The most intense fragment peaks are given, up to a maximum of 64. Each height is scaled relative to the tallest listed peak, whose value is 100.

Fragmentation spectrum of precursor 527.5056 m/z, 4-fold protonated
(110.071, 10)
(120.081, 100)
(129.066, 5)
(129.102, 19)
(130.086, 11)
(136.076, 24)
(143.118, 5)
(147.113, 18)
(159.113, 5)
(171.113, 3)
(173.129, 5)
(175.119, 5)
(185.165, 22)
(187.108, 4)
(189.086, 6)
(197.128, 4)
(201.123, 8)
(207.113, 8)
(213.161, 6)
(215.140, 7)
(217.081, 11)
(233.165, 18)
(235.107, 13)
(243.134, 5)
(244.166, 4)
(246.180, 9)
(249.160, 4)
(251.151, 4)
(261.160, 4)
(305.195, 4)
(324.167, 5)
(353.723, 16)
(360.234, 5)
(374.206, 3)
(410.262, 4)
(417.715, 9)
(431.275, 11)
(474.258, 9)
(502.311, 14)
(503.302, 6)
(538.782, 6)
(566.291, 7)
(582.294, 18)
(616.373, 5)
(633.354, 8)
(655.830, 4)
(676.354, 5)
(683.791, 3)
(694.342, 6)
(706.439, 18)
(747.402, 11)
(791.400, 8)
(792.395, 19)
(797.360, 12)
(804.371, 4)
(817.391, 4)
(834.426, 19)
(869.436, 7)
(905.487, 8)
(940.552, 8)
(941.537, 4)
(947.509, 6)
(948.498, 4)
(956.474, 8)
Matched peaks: y1 +K (147.113), y3 +GR (360.234), y4 +A (431.275), y5 +A (502.311), y6 +M (633.354), y7 +N (747.402), y7^2 (374.206), y8 +S (834.426), y8^2 (417.715), y9 +L (947.509), y9^2 (474.258), y10^2 +E (538.782), y11^2 +S (582.294), y12^2 +F (655.830), b2 +VS (187.108), b3 +H (324.167), b5 +LE (566.291), b6 +Q (694.342), b7 +C (797.360), y1-H2O (129.102), y1-NH3 (130.086), y8-NH3 (817.391), b6-H2O (676.354), a2 (159.113), int. AG (129.066), int. LS-CO (173.129), int. SE-CO (189.086), int. LS (201.123), int. FS-CO (207.113), int. LE-CO (215.140), int. SE (217.081), int. FS (235.107), int. LE (243.134), int. HL (251.151), immonium H (110.071), immonium F (120.081)
Peptide: VSHLEQCFSELSNMAAGRK, high, 99%
Modified residues: none
Chemical formula: C88H143N27O29S2
Mass error: -2.5 ppm
Share of listed intensity explained: 63%
Bonds covered: 15 of 18
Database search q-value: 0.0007
Measured neutral mass: 2105.993 Da

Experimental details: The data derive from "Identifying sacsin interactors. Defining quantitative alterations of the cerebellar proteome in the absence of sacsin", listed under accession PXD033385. Organisms in this study: Homo sapiens and Mus musculus. Sample details: strain: C57BL/6; material: cerebellum; genotype: Sacs knockout; extract: whole tissue lysate (8 M urea); method: Orbitrap Exploris 480. The enzyme used for digestion was trypsin. Precursors were fragmented using HCD.